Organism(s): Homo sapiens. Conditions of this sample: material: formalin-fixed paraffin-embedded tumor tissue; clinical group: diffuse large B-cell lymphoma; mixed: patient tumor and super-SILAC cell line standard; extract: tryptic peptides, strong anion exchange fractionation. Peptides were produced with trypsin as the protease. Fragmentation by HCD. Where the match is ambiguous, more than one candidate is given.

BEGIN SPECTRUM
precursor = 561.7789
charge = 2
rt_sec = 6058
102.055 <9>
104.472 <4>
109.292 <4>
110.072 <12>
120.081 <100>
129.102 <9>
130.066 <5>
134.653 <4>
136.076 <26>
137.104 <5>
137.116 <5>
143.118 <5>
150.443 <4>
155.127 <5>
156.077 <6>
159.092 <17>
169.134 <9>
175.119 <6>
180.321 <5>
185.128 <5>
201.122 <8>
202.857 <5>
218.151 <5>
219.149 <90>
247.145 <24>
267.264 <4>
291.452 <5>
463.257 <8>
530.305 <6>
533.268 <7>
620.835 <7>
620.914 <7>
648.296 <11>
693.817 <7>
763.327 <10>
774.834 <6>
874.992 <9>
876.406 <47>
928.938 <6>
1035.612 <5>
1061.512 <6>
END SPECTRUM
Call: FVLN[Deamidated]DWEAK
Match confidence: 99%
Mods: deamidation on N4
Monoisotopic mass: 1121.5393 Da
Precursor error: +3.5 ppm
Share of listed intensity explained: 64%
Protein: Proto-oncogene c-Rel (REL, Q04864)
Species: Homo sapiens
Precursor neutral mass: 1121.543 Da
Explained peaks:
102.055 Imm-E
120.081 Imm-F
129.102 y1-H2O
159.092 Imm-W
201.122 y2-NH3
218.151 y2
219.149 a2
247.145 b2
533.268 y4
648.296 y5
763.327 y6
876.406 y7